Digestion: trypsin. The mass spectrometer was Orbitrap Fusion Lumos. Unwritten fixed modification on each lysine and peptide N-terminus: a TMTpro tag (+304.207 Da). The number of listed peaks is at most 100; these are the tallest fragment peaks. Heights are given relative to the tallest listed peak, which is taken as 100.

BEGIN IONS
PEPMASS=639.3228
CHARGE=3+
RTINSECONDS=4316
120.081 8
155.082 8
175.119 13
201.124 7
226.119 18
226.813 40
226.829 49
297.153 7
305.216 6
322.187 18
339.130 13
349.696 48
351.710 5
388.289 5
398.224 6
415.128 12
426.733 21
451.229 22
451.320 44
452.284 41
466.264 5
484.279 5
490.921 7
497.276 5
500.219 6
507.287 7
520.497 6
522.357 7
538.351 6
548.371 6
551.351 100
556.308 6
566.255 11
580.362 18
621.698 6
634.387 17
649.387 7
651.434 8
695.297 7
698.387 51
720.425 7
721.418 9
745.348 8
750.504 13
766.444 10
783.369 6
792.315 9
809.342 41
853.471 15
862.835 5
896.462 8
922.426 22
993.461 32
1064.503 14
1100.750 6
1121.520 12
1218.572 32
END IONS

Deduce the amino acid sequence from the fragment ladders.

The precursor has m/z 639.3228 and charge 3+, which gives a neutral mass of 1914.947 Da.

y-ion series, C-terminus onward, starting at 19.018 (water plus a proton):
y1 175.119: +156.101 = R
y2 322.187: +147.068 = F
y3 451.229: +129.042 = E
y4 566.255: +115.026 = D
y5 695.297: +129.042 = E
y6 809.342: +114.045 = N
y7 922.426: +113.084 = L/I
y8 993.461: +71.035 = A
y9 1064.503: +71.042 = A
y10 1121.520: +57.017 = G
y11 1218.572: +97.052 = P
What is left from the last y ion to MH+: 697.38 = a gap that this step does not resolve

b ladder (N-terminus first), start = proton (1.007):
b1 452.284: +451.277 = F with the terminal +304.21
b2 551.351: +99.067 = V
b3 698.387: +147.036 = M(+15.99)

Spectrum assigned to FVM(ox)PGAALNEDEFR (calc. 1914.947 Da). Note that the steps do not separate L from I.

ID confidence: confident, 99%
Marked peaks: imm(F) = 120.081, internal PG = 155.082, y1 = 175.119, y3++ = 226.119, internal PGAA = 297.153, cleaved tag = 305.216, y2 = 322.187, y3 = 451.229, b1 = 452.284, b2 = 551.351, y4 = 566.255, b3-CH4SO = 634.387, y5 = 695.297, b3 = 698.387, y6-NH3 = 792.315, y6 = 809.342, y7 = 922.426, y8 = 993.461, y9 = 1064.503, y10 = 1121.520, y11 = 1218.572